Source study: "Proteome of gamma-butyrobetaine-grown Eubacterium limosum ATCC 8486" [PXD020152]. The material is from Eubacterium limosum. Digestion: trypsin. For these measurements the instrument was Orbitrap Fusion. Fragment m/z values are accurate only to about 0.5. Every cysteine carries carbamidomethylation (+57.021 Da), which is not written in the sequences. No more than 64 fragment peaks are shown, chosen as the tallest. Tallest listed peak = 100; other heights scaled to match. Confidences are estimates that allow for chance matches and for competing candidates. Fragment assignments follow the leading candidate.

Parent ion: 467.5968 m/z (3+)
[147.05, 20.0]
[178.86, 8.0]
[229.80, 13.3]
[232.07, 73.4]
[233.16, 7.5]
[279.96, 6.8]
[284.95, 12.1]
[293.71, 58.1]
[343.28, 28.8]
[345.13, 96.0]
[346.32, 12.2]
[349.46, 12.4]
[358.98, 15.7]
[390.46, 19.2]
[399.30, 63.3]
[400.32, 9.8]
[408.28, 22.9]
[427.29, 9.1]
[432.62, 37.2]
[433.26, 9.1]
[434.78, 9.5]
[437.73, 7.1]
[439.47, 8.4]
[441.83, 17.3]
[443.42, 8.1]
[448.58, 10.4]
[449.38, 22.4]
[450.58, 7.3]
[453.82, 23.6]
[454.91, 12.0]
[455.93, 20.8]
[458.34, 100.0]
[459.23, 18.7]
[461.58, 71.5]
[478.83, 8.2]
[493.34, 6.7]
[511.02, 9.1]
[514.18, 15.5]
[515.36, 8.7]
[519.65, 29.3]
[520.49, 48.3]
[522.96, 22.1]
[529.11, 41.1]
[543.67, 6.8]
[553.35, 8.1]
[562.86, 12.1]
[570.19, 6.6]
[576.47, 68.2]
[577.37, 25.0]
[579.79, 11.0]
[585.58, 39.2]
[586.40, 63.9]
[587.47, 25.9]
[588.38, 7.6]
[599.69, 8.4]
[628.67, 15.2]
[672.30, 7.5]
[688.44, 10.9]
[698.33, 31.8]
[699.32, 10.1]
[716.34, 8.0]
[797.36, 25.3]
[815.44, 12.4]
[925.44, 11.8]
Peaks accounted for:
ion	m/z
y4++	229.80
y2	232.07
y5++	293.71
y6++ or a3	343.28
y3	345.13
b6++	358.98
y4	458.34
y4 isotope	459.23
prec-H2O+++	461.58
b9++	529.11
b5-NH3	570.19
b10-H2O++	576.47
y10++	579.79
b10++	585.58
y5	586.40
b6	716.34
b7	815.44
Top candidate: ELKDTEVQILGR (firm, 99%)
Modified residues: none | Elemental formula: C60H105N17O21 | Precursor mass error: +1.1 ppm | Bonds covered: 6 of 11 | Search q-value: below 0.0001 | Order taken from the database: E1-L2, K3-E6, G11-R12